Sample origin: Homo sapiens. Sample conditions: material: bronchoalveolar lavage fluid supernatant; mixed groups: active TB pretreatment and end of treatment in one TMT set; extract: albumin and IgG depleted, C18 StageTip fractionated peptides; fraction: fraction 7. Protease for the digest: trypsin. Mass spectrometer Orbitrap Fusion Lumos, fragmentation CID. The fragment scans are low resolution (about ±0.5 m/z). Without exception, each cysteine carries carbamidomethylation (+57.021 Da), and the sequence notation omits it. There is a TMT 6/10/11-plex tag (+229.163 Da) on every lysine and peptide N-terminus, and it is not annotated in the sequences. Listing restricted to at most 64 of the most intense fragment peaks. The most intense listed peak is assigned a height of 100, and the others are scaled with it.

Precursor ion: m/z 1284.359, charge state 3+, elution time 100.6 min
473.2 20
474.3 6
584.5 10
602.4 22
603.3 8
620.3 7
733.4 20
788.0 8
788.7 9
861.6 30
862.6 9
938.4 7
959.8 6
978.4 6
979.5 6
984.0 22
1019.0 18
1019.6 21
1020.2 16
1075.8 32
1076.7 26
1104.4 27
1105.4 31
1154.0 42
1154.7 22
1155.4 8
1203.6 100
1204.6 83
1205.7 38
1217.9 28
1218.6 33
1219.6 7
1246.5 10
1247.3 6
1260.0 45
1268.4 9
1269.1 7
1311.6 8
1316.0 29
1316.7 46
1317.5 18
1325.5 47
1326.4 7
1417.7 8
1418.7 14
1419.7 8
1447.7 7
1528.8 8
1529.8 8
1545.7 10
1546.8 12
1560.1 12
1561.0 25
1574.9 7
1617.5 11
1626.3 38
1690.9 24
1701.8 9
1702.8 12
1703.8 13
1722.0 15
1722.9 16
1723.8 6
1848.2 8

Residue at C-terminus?
Lysine, i.e. K.

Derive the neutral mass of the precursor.
With 1.00728 as the proton mass, (m/z − 1.00728) × 3 = 3850.055 Da.

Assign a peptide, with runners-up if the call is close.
{"YNILPEKEEFPFALGVQTLPQTCDEPK": 0.99}

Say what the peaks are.
y8 or y19++	1203.6
y9	1316.7
b16++ or y26+++	1154.0
b14++	1075.8
b10++	861.6
b17++	1217.9
b15++	1104.4
b12++	984.0
y3	602.4
b4	733.4
y2	473.2
y9 13C	1317.5
b13++	1019.0
b10 13C	1722.9
b10	1722.0
a9	1546.8
y23++	1560.1
y11	1545.7
y13	1701.8
b18++ or y20++	1268.4
b9++	788.0
y11-NH3	1528.8
y10	1417.7
y11-NH3 13C	1529.8
b9	1574.9
b3	620.3
y2 13C	474.3
y6	978.4

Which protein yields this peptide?
Alpha-2-macroglobulin (A2M, P01023), residues 1330 to 1356.